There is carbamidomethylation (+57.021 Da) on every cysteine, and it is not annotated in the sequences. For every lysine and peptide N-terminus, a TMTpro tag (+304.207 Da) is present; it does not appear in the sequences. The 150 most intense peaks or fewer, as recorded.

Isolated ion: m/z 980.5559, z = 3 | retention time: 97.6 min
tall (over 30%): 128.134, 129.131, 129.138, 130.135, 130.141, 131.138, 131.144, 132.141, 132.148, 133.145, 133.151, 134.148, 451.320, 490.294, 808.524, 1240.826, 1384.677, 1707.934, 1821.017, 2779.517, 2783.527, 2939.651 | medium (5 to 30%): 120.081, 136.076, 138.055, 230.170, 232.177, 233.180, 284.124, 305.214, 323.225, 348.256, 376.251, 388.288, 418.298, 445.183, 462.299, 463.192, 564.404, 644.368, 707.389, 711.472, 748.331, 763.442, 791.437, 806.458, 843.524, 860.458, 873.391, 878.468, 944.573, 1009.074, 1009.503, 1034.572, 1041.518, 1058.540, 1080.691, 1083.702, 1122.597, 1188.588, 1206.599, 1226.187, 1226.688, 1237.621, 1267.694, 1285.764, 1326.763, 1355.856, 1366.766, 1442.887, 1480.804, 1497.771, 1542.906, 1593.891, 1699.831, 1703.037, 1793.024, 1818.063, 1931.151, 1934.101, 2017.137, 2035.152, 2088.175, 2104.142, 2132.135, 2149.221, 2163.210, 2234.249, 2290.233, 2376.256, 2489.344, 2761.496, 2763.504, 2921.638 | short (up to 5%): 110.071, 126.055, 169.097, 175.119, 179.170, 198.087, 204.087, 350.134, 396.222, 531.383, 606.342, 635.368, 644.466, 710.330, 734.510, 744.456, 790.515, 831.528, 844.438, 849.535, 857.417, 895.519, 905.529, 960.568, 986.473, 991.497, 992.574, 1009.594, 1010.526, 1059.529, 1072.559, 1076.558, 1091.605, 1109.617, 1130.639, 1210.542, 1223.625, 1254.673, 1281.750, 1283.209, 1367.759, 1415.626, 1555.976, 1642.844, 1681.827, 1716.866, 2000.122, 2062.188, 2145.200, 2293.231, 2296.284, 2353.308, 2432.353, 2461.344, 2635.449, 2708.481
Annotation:
451.320  y1
564.404  y2
711.472  y3
808.524  y4
1240.826  y5
1355.856  y6
1442.887  y7
1555.976  y8
1703.037  y9
1818.063  y10
1931.151  y11
2149.221  y13
2296.284  y14
2353.308  y15
376.251  b1
490.294  b2
644.368  b4
791.437  b5
878.468  b6
1009.503  b7
1122.597  b8
1237.621  b9
1384.677  b10
1497.771  b11
1699.831  b13
2132.135  b14
2376.256  b16
2489.344  b17
790.515  y4-H2O
2432.353  y16-H2O
860.458  b6-H2O
991.497  b7-H2O
1681.827  b13-H2O
348.256  a1
462.299  a2
763.442  a5
2104.142  a14
2461.344  a17
2939.651  precursor
635.368  int. SDK
120.081  immonium F
305.214  intact tag
128.134  reporter
129.131  reporter
129.138  reporter
130.135  reporter
130.141  reporter
131.138  reporter
131.144  reporter
132.141  reporter
132.148  reporter
133.145  reporter
133.151  reporter
134.148  reporter
Match: ANPGFSMLDFLSDKPFIK
Chance of being right: 0.99
Competing matches: nothing close
Mods: only the fixed ones | Mass error: +0.4 ppm | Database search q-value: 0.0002

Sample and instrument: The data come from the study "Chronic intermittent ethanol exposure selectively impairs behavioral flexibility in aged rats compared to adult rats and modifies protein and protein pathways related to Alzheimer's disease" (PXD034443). Sample origin: Rattus norvegicus. Sample conditions: material: hippocampus; time: aged (70 weeks old at start); tmt mix: ethanol gavage and water gavage rats; fraction: 21. The peptides result from digestion with trypsin. MS/MS acquired on Q Exactive HF.